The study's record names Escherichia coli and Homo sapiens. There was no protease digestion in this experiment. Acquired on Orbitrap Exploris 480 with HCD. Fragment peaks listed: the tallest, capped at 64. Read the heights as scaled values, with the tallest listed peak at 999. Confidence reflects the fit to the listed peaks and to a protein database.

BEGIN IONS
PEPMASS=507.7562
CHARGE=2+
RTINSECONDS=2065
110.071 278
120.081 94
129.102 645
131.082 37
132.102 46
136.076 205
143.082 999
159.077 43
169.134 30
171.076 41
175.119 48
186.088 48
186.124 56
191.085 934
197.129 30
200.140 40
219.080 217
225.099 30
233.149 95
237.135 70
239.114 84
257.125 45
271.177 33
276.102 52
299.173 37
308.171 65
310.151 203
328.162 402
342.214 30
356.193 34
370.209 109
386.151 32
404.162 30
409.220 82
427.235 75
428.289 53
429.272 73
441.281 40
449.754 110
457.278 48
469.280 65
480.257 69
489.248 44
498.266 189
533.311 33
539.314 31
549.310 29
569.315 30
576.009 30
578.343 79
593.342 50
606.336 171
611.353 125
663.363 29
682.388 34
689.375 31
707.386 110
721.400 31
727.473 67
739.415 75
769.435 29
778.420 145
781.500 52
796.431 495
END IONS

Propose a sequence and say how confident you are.
1) SMGGAIAVHTA (secure, 99%)

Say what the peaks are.
m/z 328.16: y3
m/z 427.24: y4
m/z 498.27: y5
m/z 611.35: y6
m/z 682.39: y7
m/z 739.42: y8
m/z 370.21: y8^2
m/z 796.43: y9
m/z 219.08: b2
m/z 276.10: b3
m/z 404.16: b5
m/z 310.15: y3-H2O
m/z 409.22: y4-H2O
m/z 480.26: y5-H2O
m/z 593.34: y6-H2O
m/z 721.40: y8-H2O
m/z 778.42: y9-H2O
m/z 386.15: b5-H2O
m/z 191.09: a2
m/z 186.09: GGA internal
m/z 237.14: VH internal
m/z 239.11: HT internal
m/z 299.17: GGAI internal
m/z 308.17: AVH internal
m/z 110.07: Imm-H